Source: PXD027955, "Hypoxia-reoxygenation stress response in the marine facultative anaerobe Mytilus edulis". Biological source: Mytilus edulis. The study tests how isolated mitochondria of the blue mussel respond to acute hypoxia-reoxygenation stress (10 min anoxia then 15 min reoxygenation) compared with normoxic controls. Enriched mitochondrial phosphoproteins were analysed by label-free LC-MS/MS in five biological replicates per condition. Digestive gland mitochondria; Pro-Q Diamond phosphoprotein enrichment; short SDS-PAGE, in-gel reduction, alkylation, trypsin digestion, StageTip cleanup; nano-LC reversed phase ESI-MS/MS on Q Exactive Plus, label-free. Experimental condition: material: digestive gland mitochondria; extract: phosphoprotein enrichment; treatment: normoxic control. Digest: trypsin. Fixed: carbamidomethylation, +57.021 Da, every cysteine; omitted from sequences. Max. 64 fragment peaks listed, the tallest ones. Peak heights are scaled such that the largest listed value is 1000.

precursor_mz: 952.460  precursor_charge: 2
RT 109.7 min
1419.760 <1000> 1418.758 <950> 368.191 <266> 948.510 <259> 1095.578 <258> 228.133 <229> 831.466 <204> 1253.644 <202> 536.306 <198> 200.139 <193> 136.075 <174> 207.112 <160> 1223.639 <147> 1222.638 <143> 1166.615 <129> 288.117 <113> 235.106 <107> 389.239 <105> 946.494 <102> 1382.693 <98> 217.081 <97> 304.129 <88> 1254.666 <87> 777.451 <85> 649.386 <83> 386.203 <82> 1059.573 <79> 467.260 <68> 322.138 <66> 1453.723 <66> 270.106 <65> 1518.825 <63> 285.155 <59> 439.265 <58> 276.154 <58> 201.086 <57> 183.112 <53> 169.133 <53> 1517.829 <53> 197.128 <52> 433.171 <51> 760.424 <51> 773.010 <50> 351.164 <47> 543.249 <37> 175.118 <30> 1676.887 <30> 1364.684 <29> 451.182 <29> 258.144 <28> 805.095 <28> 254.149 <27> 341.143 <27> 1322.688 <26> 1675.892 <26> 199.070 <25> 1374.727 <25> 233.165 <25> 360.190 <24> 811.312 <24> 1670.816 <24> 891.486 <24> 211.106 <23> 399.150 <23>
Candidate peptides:
1. AYSEAESAFGNGALFLEK | 0.99
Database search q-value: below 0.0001 | From protein: pyruvate carboxylase (MEDL_25754, A0A8S3RTJ0) | Neutral mass: 1902.905 Da | Order taken from the database: A1-Y2, G12-A13, E17-K18
Annotated peaks:
- imm(Y), 136.075
- a(2), 207.112
- b(2), 235.106
- y(2)-H2O, 258.144
- int. SEA-H2O, 270.106
- y(2), 276.154
- int. SEA, 288.117
- b(3)-H2O, 304.129
- b(3), 322.138
- y(3), 389.239
- b(4)-H2O, 433.171
- b(4), 451.182
- y(4), 536.306
- y(5), 649.386
- y(7)-NH3, 760.424
- y(7), 777.451
- y(8), 891.486
- y(9), 948.510
- y(10), 1095.578
- y(11), 1166.615
- y(12), 1253.644
- y(13)-H2O, 1364.684
- y(13), 1382.693
- y(14), 1453.723
Likely also present: NLGTVPVYLDANLASTVR [z=2] - y(1) 175.118, b(2) 228.133, b(3) 285.155, b(4) 386.203, y(8) 831.466, y(9) 946.494, y(10) 1059.573, y(11) 1222.638, y(13) 1418.758, y(14) 1517.829, y(16) 1675.892